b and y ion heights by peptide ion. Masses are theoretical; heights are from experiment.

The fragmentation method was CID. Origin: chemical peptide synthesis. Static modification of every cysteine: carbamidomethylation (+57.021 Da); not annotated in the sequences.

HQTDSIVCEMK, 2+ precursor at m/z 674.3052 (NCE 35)
266.125 202 b2
278.153 101 y2
341.661 11 b6++
367.172 22 b3
391.196 22 b7++
407.196 34 y3
471.211 34 b8++
482.199 157 b4
535.732 11 b9++
541.746 22 y9++
567.227 314 y4
569.231 22 b5
601.252 22 b10++
605.776 112 y10++
666.295 505 y5
682.315 34 b6
779.379 45 y6
781.384 157 b7
866.411 270 y7
941.415 45 b8
981.438 180 y8
1070.457 247 b9
1082.486 999 y9
1201.498 90 b10
1210.544 281 y10

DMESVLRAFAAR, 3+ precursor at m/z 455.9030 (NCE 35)
247.075 110 b2
317.193 30 y3
346.204 50 y6++
376.117 50 b3
402.746 150 y7++
416.205 90 b7++
464.262 30 y4
495.796 420 y9++
535.299 80 y5
560.317 999 y10++
562.218 20 b5

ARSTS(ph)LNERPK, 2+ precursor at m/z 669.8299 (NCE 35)
228.146 160 b2
244.166 270 y2
315.178 70 b3
400.267 639 y3
416.225 140 b4
462.221 50 y7++
470.200 90 b8++
512.745 70 y8++
529.309 220 y4
548.251 999 b9++
556.261 50 y9++
583.224 40 b5
596.777 619 b10++
634.311 180 y10++
643.352 549 y5
696.308 70 b6
756.436 300 y6
810.351 200 b7
923.435 240 y7
939.393 579 b8
1024.482 40 y8
1095.494 470 b9
1111.514 70 y9
1192.547 10 b10

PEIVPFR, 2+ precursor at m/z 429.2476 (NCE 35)
175.119 899 y1
227.103 879 b2
316.200 140 y5++
322.187 400 y2
340.187 500 b3
380.721 120 y6++
419.240 619 y3
439.255 140 b4
518.309 519 y4
536.308 60 b5
631.393 999 y5
683.376 340 b6
760.435 140 y6

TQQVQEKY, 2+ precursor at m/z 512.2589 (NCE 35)
182.081 120 y1
230.114 440 b2
310.176 190 y2
358.172 140 b3
397.706 20 y6++
421.722 230 b7++
439.219 210 y3
457.241 320 b4
461.735 30 y7++
567.277 290 y4
585.299 140 b5
666.346 290 y5
714.342 330 b6
794.404 999 y6
842.437 160 b7

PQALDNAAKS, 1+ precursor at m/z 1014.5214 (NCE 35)
297.156 20 b3
410.240 140 b4
490.262 150 y5
525.267 440 b5
605.289 120 y6
639.310 100 b6
710.347 260 b7
718.373 80 y7
781.384 330 b8
789.410 180 y8
909.479 999 b9
917.469 30 y9

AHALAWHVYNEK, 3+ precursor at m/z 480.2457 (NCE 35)
209.103 180 b2
280.140 50 b3
390.198 20 y3
393.224 10 b4
394.204 170 b7++
395.198 110 y6++
443.738 30 b8++
464.262 30 b5
488.238 50 y7++
523.756 80 y8++
525.269 10 b9++
553.262 150 y4
580.298 190 y9++
582.291 30 b10++
615.817 999 y10++
646.812 80 b11++
650.341 30 b6
652.330 190 y5
684.346 20 y11++
789.389 60 y6
975.468 10 y7
1046.505 10 y8